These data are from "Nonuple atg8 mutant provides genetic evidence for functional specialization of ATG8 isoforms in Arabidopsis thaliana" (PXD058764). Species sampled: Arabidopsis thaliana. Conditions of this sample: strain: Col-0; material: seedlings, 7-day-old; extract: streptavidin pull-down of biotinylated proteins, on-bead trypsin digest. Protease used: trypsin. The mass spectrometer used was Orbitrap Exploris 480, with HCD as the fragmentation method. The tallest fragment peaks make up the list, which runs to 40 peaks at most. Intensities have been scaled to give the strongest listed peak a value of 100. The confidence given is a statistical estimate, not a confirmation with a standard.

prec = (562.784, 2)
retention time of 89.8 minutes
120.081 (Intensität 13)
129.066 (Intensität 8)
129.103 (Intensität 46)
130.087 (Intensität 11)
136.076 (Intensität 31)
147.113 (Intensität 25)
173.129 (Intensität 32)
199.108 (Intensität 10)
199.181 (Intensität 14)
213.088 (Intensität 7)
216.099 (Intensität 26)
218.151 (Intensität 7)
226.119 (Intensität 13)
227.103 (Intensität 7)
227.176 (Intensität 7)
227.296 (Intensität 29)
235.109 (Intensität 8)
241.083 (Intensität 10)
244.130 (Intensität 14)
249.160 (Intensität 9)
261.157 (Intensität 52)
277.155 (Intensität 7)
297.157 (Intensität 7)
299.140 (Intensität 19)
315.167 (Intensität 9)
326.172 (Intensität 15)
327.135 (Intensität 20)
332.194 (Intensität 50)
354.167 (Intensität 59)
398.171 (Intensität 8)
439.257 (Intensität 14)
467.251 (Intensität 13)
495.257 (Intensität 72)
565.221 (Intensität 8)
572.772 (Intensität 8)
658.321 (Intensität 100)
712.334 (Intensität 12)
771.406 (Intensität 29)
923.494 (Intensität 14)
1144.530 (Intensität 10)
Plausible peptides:
1. [Gln->pyro-Glu]-QELIFNSYK | 95%
Modifications: cyclisation to pyroglutamate on the N-terminus; Elemental formula: C53H77N11O16; Bond coverage: 4 of 8; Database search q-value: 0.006; Neutral mass: 1123.553 Da; Stretches of unproven order: Q1-E2, F5-Y8
Identified fragments: imm. F = 120.081, y1-H2O = 129.103, y1-NH3 = 130.087, imm. Y = 136.076, y1 = 147.113, a2 = 213.088, b2 = 241.083, a3 = 326.172, b3 = 354.167, a4 = 439.257, b4 = 467.251, y5 = 658.321, y6 = 771.406